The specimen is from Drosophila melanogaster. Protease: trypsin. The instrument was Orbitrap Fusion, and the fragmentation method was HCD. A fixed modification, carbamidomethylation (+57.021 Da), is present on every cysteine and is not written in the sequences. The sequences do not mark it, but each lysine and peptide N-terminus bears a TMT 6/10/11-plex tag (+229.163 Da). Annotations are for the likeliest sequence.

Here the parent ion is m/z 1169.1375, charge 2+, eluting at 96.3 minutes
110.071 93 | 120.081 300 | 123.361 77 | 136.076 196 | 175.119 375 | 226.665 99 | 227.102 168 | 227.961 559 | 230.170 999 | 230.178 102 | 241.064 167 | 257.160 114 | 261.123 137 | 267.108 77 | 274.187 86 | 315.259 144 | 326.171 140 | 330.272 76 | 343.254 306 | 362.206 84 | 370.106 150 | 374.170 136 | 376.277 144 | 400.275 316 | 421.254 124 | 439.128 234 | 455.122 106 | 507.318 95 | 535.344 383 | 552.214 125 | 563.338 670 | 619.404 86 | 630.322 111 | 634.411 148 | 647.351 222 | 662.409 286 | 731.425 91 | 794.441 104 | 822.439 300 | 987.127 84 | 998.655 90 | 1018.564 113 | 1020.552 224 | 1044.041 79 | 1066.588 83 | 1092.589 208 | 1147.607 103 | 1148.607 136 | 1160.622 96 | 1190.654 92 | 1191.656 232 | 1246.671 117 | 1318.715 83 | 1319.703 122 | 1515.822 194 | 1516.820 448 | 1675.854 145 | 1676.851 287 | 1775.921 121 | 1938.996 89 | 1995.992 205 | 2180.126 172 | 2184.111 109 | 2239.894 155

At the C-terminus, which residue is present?
It is arginine (R).

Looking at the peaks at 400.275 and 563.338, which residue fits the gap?
Gap of 163.063 observed, consistent with residue mass 163.063 for tyrosine (Y).

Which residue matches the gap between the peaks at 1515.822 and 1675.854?
For a gap of 160.032, the match is cysteine (C) with carbamidomethylation, with residue mass 160.031.

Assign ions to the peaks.
175.12: y1, 274.19: y2, 421.25: y3, 647.35: y5, 1020.55: y8, 1190.65: y10, 1319.70: y11, 1515.82: y13, 1675.85: y14, 343.25: b1, 400.28: b2, 563.34: b3, 662.41: b4, 822.44: b5, 1018.56: b7, 1147.61: b8, 1246.67: b9, 257.16: y2-NH3, 630.32: y5-NH3, 315.26: a1, 535.34: a3, 634.41: a4, 794.44: a5, 1160.62: p-NH3++, 227.10: internal PE, 261.12: internal PY, 326.17: internal PVE, 374.17: internal PEF, 120.08: Imm-F, 136.08: Imm-Y, 230.17: intact tag, 1148.61: b8 isotope, 1676.85: y14 isotope

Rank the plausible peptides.
LGYVCPVEVAPYLPEFVR (fairly confident)